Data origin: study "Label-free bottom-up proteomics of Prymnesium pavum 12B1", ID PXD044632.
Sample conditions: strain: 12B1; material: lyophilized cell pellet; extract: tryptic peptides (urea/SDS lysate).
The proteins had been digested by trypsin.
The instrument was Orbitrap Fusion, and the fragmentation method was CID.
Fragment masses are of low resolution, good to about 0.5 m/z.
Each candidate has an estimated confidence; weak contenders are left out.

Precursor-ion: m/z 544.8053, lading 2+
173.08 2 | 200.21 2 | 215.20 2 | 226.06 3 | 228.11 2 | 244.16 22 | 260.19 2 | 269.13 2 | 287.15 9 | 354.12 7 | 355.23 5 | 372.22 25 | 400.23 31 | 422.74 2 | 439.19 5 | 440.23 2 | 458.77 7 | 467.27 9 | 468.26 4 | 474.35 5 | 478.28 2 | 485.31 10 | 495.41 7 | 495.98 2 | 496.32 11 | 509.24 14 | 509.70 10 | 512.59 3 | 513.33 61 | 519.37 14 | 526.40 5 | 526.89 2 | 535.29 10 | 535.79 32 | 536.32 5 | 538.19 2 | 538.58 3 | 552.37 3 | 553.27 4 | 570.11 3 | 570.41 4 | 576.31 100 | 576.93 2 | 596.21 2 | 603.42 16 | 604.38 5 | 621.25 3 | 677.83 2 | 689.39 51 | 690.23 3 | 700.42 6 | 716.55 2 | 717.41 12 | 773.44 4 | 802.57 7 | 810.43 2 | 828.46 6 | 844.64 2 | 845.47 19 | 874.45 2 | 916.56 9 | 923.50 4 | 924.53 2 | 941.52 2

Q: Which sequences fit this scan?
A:
  ATNLLGFQPK [very strong]

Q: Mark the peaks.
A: 576.31 y5 | 513.33 b5 | 689.39 y6 | 535.79 parent-H2O(2+) | 400.23 b4 | 372.22 y3 | 244.16 y2 | 845.47 b8 | 509.24 y9(2+) | 519.37 y4 | 717.41 b7 | 496.32 b5-NH3 | 485.31 a5 | 287.15 b3 | 916.56 y8 | 495.41 b5-H2O | 458.77 y8(2+) | 802.57 y7 | 700.42 b7-NH3 | 828.46 b8-NH3 | 570.41 b6 | 553.27 b6-NH3 | 690.23 y6 iso1 | 552.37 b6-H2O | 173.08 b2 | 269.13 b3-H2O